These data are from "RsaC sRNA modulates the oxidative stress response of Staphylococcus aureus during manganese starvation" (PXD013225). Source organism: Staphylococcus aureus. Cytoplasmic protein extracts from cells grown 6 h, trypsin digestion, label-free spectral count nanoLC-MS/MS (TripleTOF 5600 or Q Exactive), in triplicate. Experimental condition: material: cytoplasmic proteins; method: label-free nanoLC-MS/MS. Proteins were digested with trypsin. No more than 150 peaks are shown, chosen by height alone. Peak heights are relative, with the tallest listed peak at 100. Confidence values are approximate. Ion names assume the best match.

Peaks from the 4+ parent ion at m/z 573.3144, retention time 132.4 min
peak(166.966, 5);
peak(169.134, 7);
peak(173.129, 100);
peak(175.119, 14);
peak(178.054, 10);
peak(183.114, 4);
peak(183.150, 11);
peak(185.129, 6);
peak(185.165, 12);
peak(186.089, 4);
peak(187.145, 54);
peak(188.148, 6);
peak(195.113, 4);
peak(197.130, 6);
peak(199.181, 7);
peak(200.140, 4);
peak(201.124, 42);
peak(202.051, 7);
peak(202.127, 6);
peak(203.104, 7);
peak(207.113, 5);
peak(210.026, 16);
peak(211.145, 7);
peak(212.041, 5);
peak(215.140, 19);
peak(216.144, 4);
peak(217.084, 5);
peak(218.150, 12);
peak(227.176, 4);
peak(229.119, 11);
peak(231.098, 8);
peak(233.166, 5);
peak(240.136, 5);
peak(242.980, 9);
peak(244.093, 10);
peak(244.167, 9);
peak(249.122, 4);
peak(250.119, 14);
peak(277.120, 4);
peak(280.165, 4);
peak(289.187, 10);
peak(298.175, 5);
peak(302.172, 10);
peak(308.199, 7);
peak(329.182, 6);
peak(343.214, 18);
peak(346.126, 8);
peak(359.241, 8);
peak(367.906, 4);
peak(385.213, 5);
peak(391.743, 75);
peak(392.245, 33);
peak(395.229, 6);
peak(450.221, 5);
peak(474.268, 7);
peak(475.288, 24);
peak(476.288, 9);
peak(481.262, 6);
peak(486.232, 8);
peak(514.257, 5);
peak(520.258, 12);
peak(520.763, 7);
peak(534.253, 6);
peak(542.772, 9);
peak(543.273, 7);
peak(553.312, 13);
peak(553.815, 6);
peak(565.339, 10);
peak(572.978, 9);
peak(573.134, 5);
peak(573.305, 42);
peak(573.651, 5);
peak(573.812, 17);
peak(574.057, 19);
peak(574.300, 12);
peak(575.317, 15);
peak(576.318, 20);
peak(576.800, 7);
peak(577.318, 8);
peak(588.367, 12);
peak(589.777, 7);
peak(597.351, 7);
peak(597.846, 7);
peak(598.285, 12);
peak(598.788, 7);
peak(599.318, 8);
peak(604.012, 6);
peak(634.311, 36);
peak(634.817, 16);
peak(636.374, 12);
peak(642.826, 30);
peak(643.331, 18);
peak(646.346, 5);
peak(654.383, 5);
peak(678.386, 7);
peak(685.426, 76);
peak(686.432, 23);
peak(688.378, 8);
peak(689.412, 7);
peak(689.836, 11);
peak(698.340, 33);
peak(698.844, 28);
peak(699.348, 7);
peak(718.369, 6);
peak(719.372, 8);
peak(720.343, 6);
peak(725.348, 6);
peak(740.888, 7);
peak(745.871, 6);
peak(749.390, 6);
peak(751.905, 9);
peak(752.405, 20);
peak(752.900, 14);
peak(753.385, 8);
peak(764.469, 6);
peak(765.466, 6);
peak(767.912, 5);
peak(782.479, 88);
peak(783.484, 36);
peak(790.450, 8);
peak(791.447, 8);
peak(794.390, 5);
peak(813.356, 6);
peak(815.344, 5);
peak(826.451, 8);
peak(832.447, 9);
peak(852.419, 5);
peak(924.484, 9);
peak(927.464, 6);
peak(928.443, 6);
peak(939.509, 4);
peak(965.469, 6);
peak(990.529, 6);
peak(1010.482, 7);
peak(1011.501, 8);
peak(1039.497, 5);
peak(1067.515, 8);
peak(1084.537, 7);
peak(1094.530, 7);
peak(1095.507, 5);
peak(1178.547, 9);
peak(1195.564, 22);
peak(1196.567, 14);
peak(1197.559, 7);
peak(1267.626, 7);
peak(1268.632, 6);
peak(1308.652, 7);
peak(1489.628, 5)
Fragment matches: 218.150 (y(2) +AK), 289.187 (y(3) +A), 475.288 (y(5) +SV), 588.367 (y(6) +I), 685.426 (y(7) +P), 343.214 (y(7)(2+)), 782.479 (y(8) +P), 391.743 (y(8)(2+)), 201.124 (b(2) +SI), 302.172 (b(3) +T), 924.484 (b(8)), 1039.497 (b(9) +D), 520.258 (b(9)(2+)), 576.800 (b(10)(2+) +L), 1267.626 (b(11) +D), 634.311 (b(11)(2+)), 698.340 (b(12)(2+) +Q), 200.140 (y(2)-18), 764.469 (y(8)-18), 183.114 (b(2)-18), 689.836 (b(12)-17(2+)), 745.871 (b(13)-18(2+)), 173.129 (a(2)), 183.150 (internal-IP-28), 187.145 (internal-IT-28), 195.113 (internal-PP), 197.130 (internal-IT-18), 203.104 (internal-TE-28), 211.145 (internal-IP), 215.140 (internal-IT), 229.119 (internal-LD), 231.098 (internal-TE), 244.093 (internal-DQ), 280.165 (internal-PIS-18), 298.175 (internal-PIS), 308.199 (internal-IPP), 329.182 (internal-SVAA), 346.126 (internal-TED), 395.229 (internal-PPIS), 565.339 (internal-PPISVA), 188.148 (internal-IT-28 iso1), 202.127 (b(2) iso1), 216.144 (internal-IT iso1), 392.245 (y(8)(2+) iso1), 476.288 (y(5) iso1), 520.763 (b(9)(2+) iso1), 634.817 (b(11)(2+) iso1), 686.432 (y(7) iso1), 698.844 (b(12)(2+) iso1), 699.348 (b(12)(2+) iso2), 765.466 (y(8)-18 iso1), 783.484 (y(8) iso1), 1268.632 (b(11) iso1)
Candidate peptides:
1. SITEDKHLDLDQIPPISVAAK, probability 99%
Modified residues: none
Chemical formula: C101H168N26O34
Precursor mass error: +3.0 ppm
Bonds covered: 13 of 20
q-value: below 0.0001
Stretches of unproven order: S1-I2, E4-L8, S17-V18, A20-K21